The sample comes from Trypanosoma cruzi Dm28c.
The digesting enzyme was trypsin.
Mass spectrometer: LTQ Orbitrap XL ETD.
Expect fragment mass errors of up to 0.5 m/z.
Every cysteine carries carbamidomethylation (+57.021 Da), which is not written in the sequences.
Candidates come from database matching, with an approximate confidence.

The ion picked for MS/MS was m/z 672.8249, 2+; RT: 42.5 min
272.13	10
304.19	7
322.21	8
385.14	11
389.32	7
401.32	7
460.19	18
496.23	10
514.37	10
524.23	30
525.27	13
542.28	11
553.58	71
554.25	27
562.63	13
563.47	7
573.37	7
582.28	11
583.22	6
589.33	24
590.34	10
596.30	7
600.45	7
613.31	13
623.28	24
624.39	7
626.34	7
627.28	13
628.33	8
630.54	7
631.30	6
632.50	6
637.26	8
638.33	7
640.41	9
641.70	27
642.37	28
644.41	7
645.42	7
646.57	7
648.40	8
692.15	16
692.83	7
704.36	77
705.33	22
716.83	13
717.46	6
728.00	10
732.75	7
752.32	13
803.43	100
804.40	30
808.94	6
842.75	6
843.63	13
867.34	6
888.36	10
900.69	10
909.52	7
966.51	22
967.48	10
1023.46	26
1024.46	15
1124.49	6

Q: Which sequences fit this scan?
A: {"YGTGYVDEATLR": 0.99}

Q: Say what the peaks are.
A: 389.32 y3, 460.19 y4, 589.33 y5, 704.36 y6, 803.43 y7, 966.51 y8, 1023.46 y9, 1124.49 y10, 322.21 b3, 542.28 b5, 304.19 b3-H2O, 524.23 b5-H2O, 623.28 b6-H2O, 867.34 b8-H2O, 613.31 a6, 525.27 b5-H2O isotope, 590.34 y5 isotope, 624.39 b6-H2O isotope, 705.33 y6 isotope, 804.40 y7 isotope, 967.48 y8 isotope, 1024.46 y9 isotope